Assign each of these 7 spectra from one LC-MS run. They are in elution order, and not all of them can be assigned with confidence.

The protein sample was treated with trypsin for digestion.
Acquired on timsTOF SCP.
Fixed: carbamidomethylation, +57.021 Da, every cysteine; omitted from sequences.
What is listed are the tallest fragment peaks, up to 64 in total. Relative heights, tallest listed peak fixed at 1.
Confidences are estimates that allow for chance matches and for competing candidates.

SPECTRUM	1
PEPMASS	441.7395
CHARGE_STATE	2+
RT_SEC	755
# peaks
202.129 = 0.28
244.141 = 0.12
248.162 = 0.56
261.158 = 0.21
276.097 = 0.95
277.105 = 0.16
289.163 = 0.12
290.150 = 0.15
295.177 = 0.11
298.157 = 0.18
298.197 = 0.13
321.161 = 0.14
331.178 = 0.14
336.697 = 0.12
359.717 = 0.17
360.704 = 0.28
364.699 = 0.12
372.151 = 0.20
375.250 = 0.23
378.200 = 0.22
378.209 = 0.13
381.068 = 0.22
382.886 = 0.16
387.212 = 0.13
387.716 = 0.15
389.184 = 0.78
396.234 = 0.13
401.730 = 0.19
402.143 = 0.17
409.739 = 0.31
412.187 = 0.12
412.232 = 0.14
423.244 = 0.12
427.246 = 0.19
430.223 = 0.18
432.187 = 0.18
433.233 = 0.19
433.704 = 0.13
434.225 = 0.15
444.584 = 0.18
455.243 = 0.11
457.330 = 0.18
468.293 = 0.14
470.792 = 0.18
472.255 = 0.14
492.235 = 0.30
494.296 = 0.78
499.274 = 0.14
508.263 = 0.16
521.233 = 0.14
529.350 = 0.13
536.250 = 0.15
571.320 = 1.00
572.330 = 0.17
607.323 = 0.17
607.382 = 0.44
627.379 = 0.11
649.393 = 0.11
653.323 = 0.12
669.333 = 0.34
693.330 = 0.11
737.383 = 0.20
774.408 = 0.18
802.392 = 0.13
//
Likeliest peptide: M[+15.9949]QIFVKT
Confidence: 0.90
Next best: none in contention
Peaks accounted for:
571.320: b5-64
276.097: b2
389.184: b3
494.296: y4
248.162: y2
607.382: y5
409.739: parent-64^2
433.233: parent-17^2
359.717: y6-17^2
536.250: b4
472.255: b4-64

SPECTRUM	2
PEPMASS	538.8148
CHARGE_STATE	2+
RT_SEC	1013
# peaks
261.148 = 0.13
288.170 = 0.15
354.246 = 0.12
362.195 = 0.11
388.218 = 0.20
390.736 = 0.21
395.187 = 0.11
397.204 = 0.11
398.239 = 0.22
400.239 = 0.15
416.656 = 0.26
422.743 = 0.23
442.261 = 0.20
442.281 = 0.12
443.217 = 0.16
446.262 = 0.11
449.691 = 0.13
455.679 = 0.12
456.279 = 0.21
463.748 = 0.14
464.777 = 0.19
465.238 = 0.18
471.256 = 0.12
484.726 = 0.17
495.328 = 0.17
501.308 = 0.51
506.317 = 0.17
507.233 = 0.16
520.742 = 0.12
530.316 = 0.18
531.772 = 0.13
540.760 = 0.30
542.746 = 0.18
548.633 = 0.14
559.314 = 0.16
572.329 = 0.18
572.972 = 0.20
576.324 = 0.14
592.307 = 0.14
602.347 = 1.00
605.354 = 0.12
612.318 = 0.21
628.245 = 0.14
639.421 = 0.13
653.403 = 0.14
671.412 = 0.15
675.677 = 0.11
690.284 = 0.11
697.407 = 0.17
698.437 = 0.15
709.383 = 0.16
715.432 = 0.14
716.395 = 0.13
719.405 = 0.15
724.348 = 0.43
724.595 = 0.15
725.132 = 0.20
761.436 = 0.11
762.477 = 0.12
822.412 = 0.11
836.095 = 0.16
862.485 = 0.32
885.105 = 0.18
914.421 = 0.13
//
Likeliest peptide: TLTGKTITLE
Confidence: 0.95
Next best: none in contention
Peaks accounted for:
602.347: b6
501.308: b5
862.485: y8
422.743: y8-18^2
456.279: b9-18^2
388.218: internal TGKT
400.239: b8-17^2
576.324: y5
715.432: b7
261.148: y2
362.195: y3
761.436: y7

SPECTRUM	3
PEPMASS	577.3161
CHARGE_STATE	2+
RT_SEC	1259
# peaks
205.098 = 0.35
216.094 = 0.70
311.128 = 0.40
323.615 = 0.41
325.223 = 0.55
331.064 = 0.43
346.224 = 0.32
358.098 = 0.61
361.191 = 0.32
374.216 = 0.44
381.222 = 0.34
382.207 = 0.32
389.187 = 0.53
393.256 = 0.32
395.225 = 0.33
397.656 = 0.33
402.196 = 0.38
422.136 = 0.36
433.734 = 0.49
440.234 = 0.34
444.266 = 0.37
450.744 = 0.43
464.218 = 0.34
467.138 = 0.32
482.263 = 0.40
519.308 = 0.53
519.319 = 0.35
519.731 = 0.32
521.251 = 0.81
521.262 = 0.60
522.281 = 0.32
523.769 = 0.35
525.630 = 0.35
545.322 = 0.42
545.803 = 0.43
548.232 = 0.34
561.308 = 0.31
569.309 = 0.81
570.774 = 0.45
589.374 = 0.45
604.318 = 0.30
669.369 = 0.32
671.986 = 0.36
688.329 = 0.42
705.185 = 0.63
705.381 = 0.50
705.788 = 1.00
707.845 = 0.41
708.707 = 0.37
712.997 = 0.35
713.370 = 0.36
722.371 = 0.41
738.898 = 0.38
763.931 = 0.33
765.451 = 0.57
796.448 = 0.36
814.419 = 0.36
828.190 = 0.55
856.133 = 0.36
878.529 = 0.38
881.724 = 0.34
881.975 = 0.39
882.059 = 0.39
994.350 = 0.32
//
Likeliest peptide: M[+15.9949]QIFVKTLTG
Confidence: 0.50
Next best: none in contention
Peaks accounted for:
765.451: y7
389.187: b3
545.322: parent-64^2
878.529: y8
519.319: y5
361.191: a3
382.207: b6^2

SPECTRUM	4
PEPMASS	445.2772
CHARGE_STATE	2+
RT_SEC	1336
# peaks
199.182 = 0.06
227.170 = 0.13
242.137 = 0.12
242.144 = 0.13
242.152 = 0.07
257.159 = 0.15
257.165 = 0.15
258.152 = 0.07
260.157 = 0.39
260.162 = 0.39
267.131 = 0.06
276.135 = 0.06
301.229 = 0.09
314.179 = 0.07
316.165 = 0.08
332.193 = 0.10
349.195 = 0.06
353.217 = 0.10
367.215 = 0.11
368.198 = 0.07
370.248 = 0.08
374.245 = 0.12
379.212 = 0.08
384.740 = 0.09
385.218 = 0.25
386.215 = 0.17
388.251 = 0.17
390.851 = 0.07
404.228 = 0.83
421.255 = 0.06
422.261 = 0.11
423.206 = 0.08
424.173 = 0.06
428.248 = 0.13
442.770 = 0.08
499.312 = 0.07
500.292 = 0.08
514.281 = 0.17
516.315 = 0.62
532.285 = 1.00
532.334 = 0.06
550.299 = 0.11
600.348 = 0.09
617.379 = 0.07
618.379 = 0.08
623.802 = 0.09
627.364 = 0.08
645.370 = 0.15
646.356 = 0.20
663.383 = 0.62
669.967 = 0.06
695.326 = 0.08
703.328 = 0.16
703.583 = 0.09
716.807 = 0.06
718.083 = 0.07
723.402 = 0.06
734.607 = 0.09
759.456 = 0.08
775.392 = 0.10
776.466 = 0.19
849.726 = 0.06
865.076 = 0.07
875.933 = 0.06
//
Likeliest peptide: LIFAGKQL
Confidence: 0.98
Next best: none in contention
Peaks accounted for:
404.228: internal FAGK
516.315: y5
663.383: y6
260.162: y2
385.218: internal AGKQ
646.356: y6-17
776.466: y7
388.251: y3
257.159: internal AGK
428.248: y4-17
374.245: b3
332.193: y6^2
370.248: y3-18
242.152: y2-18
276.135: internal FAG
199.182: a2

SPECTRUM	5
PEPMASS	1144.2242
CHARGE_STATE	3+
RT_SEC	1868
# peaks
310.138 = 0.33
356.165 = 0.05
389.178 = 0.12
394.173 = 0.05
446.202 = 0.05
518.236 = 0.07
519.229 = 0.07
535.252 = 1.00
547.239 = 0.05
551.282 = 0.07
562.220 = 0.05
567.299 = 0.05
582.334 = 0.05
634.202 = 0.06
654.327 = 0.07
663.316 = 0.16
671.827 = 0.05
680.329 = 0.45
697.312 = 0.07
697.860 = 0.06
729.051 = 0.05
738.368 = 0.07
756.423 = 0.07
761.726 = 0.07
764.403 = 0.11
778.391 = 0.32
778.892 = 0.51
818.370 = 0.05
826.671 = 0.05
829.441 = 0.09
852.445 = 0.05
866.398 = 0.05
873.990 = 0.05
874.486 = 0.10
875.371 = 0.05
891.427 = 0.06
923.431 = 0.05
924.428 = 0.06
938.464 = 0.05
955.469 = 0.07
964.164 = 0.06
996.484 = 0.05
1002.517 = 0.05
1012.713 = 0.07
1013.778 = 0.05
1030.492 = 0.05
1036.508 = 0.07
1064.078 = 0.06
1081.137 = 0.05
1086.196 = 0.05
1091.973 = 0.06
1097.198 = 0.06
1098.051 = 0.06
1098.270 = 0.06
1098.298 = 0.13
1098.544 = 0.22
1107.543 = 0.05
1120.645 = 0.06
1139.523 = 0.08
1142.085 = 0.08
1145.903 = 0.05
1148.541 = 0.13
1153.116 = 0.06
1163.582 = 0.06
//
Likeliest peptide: IGRFGYGYGPYQPVPEQPLYPQPYQPQYQ
Confidence: 0.90
Next best: none in contention
Peaks accounted for:
535.252: y4
778.892: b14^2 M+1
680.329: b12^2
310.138: y2
778.391: b14^2
663.316: y5
1148.541: y9
551.282: internal PVPEQ
955.469: b17^2
924.428: y7 M+1
446.202: internal GPYQ
923.431: y7

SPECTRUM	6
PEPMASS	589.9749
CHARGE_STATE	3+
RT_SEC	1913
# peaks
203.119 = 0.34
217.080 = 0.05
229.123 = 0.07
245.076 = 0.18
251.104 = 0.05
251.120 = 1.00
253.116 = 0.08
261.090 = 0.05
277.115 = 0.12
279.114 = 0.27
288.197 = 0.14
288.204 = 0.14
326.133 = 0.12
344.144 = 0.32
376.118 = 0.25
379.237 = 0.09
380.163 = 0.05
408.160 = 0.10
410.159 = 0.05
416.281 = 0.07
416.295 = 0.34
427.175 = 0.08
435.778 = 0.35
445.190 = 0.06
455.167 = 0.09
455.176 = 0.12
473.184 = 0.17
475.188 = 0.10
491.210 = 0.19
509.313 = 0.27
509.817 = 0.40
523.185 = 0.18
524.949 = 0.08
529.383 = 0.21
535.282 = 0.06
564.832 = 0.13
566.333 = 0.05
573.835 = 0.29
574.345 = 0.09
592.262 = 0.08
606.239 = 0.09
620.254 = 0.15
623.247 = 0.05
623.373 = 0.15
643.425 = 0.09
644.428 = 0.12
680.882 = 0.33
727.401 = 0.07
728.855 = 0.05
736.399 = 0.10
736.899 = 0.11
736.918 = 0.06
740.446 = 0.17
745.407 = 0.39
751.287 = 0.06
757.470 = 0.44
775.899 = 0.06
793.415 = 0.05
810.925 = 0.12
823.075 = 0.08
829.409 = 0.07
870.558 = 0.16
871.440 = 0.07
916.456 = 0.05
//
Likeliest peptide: no confident match

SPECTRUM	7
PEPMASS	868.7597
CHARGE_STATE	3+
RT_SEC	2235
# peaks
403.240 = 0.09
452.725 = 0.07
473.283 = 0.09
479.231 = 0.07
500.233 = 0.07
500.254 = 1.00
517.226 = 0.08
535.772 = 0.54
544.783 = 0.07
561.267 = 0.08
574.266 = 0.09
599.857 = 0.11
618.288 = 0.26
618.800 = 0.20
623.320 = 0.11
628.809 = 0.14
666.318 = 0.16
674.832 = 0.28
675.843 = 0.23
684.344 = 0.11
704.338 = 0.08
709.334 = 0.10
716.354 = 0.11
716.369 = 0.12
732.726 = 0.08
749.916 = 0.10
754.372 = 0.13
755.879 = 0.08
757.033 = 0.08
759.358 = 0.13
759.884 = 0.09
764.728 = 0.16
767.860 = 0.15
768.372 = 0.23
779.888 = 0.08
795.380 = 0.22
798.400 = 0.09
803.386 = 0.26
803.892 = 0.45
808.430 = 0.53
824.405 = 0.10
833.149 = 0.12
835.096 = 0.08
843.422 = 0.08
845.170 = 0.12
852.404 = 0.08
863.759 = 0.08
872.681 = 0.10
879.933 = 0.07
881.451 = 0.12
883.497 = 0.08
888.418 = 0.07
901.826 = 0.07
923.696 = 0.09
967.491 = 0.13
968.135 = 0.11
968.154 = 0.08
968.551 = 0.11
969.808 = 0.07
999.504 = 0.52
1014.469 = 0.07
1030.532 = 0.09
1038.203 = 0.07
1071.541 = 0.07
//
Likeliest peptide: no reliable match